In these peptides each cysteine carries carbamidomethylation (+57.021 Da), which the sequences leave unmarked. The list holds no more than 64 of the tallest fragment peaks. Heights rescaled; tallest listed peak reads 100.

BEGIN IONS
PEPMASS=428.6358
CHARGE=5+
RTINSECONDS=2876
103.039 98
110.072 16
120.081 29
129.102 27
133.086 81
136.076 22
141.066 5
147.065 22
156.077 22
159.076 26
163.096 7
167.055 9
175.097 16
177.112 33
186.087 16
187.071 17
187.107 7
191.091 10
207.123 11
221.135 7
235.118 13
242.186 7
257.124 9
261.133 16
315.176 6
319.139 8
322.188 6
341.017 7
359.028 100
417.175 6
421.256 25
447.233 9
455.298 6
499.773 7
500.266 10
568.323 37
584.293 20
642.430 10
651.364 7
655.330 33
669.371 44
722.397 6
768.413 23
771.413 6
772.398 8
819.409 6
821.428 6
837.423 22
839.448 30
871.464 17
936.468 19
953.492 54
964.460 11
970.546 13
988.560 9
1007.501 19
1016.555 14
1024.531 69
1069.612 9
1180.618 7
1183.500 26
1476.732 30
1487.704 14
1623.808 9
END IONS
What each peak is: y1 156.077, y2 319.139, y3 447.233, y4 584.293, y5 655.330, y6 768.413, y7 839.448, y8 953.492, y9 1024.531, y11 1180.618, b10 1016.555, y8-NH3 936.468, y9-NH3 1007.501, b4-NH3 417.175, b7-H2O 771.413, b7-NH3 772.398, b8-NH3 871.464, b10-H2O^2+ 499.773, b10-NH3^2+ 500.266, a10 988.560, ANA internal 257.124, LAH internal 322.188, QKVV internal 455.298, Imm-H 110.072, Imm-Y 136.076
Sequence: QAAYQKVVAGVANALAHKYH
Match confidence: 99%
Other possibilities: none
Theoretical neutral mass: 2138.1385 Da
Matched intensity: 35%
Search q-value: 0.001
Order not fixed by the main ion series: Q1-A9

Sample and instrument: Sampled organism(s): Homo sapiens. The spectra come from peptides that were not subjected to protease digestion. Source instrument: Q Exactive.